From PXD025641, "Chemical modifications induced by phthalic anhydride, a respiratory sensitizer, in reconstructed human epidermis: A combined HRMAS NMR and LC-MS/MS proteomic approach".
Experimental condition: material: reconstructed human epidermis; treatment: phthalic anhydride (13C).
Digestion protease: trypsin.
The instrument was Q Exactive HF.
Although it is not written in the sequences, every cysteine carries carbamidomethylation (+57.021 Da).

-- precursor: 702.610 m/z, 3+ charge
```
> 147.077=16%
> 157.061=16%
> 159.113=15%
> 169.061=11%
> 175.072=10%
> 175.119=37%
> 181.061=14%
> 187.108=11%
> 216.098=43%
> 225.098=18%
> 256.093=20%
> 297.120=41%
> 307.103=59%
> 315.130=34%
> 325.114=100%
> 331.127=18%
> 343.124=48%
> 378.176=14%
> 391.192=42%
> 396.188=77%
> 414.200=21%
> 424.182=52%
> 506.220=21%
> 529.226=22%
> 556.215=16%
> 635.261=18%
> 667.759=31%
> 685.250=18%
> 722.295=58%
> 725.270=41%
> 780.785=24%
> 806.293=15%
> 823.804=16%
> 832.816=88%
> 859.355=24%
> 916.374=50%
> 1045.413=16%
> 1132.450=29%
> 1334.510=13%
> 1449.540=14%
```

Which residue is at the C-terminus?
Arginine (R).

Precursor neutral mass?
2104.808 Da; that is (m/z − 1.00728) times 3.

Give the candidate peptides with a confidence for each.
[Gln->pyro-Glu]-QGSSVSQDSDSEGHSEDSER
Est. probability: 0.99
Other contenders: -

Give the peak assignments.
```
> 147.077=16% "int. SS-28"
> 157.061=16% "int. SS-18"
> 159.113=15% "int. SV-28"
> 169.061=11% "b2"
> 175.072=10% "int. SS"
> 175.119=37% "y1"
> 181.061=14% "unassigned"
> 187.108=11% "int. SV"
> 216.098=43% "int. SQ"
> 225.098=18% "int. HS"
> 256.093=20% "b3"
> 297.120=41% "unassigned"
> 307.103=59% "unassigned"
> 315.130=34% "a4"
> 325.114=100% "b4-18"
> 331.127=18% "int. SQD"
> 343.124=48% "b4"
> 378.176=14% "unassigned"
> 391.192=42% "y3"
> 396.188=77% "unassigned"
> 414.200=21% "unassigned"
> 424.182=52% "b5-18"
> 506.220=21% "y4"
> 529.226=22% "b6"
> 556.215=16% "unassigned"
> 635.261=18% "y5"
> 667.759=31% "y12^2"
> 685.250=18% "unassigned"
> 722.295=58% "y6"
> 725.270=41% "y13^2"
> 780.785=24% "y14-17^2"
> 806.293=15% "unassigned"
> 823.804=16% "y15-18^2"
> 832.816=88% "y15^2"
> 859.355=24% "unassigned"
> 916.374=50% "y8"
> 1045.413=16% "y9"
> 1132.450=29% "y10"
> 1334.510=13% "y12"
> 1449.540=14% "y13"
```

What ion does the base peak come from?
The signal at m/z 325.114 is annotated b4-18: the first 4 residues (QGSS), charge 1+ after loss of water.

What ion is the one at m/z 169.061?
The ion at m/z 169.061 is b2, corresponding to the first 2 residues (QG), charge 1+.

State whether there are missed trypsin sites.
Missed sites: 0.

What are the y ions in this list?
y1, y3, y4, y5, y6, y8, y9, y10, y12, y13 and y15.